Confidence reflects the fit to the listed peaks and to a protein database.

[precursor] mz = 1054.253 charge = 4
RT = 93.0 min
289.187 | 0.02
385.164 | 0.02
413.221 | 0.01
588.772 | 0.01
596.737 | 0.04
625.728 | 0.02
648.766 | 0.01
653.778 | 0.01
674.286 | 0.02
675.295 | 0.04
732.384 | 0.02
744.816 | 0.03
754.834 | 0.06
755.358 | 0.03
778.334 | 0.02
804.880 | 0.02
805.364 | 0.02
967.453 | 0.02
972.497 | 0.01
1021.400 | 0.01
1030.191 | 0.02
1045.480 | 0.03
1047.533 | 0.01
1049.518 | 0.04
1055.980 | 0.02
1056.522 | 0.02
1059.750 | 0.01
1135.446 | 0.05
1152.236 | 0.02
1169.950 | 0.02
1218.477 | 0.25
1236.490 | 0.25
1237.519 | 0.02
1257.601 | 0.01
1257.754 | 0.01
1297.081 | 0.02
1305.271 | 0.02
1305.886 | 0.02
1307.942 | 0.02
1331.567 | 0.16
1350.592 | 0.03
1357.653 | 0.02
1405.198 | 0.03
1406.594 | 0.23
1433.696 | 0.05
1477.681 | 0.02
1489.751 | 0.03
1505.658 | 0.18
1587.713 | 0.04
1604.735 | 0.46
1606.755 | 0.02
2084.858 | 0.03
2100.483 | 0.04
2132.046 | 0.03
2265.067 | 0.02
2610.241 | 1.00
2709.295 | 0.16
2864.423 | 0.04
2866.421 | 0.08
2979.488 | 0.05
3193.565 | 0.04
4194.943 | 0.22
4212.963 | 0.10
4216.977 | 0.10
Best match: RM(+15.99)IEAC(+57.02)DENTIGVVPTFGVTYTGNYEFPQPLHDALDK
P(correct): 60%
Could also be: another sequence or form [40%]
Neutral mass: 4212.983 Da
What each peak is:
289.187 | 0.02 unknown
385.164 | 0.02 unknown
413.221 | 0.01 unknown
588.772 | 0.01 unknown
596.737 | 0.04 unknown
625.728 | 0.02 unknown
648.766 | 0.01 unknown
653.778 | 0.01 unknown
674.286 | 0.02 unknown
675.295 | 0.04 b11++
732.384 | 0.02 unknown
744.816 | 0.03 b13-NH3++
754.834 | 0.06 unknown
755.358 | 0.03 unknown
778.334 | 0.02 unknown
804.880 | 0.02 unknown
805.364 | 0.02 unknown
967.453 | 0.02 unknown
972.497 | 0.01 unknown
1021.400 | 0.01 b8
1030.191 | 0.02 unknown
1045.480 | 0.03 unknown
1047.533 | 0.01 unknown
1049.518 | 0.04 unknown
1055.980 | 0.02 unknown
1056.522 | 0.02 unknown
1059.750 | 0.01 unknown
1135.446 | 0.05 b9
1152.236 | 0.02 unknown
1169.950 | 0.02 unknown
1218.477 | 0.25 b10-H2O
1236.490 | 0.25 b10
1237.519 | 0.02 unknown
1257.601 | 0.01 unknown
1257.754 | 0.01 unknown
1297.081 | 0.02 unknown
1305.271 | 0.02 unknown
1305.886 | 0.02 unknown
1307.942 | 0.02 unknown
1331.567 | 0.16 b11-H2O
1350.592 | 0.03 unknown
1357.653 | 0.02 unknown
1405.198 | 0.03 unknown
1406.594 | 0.23 b12
1433.696 | 0.05 unknown
1477.681 | 0.02 unknown
1489.751 | 0.03 y27++
1505.658 | 0.18 b13
1587.713 | 0.04 b14-NH3
1604.735 | 0.46 b14
1606.755 | 0.02 unknown
2084.858 | 0.03 unknown
2100.483 | 0.04 unknown
2132.046 | 0.03 unknown
2265.067 | 0.02 y20
2610.241 | 1.00 y23
2709.295 | 0.16 y24
2864.423 | 0.04 unknown
2866.421 | 0.08 unknown
2979.488 | 0.05 unknown
3193.565 | 0.04 y29
4194.943 | 0.22 unknown
4212.963 | 0.10 unknown
4216.977 | 0.10 unknown

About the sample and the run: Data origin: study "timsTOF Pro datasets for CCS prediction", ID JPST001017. The analysed material came from Escherichia coli. Experimental condition: run type: fraction series; extract: tryptic digest, SCX StageTip fractionation; fraction: SCX fraction 2. Proteins were proteolysed with trypsin. Source instrument: timsTOF Pro.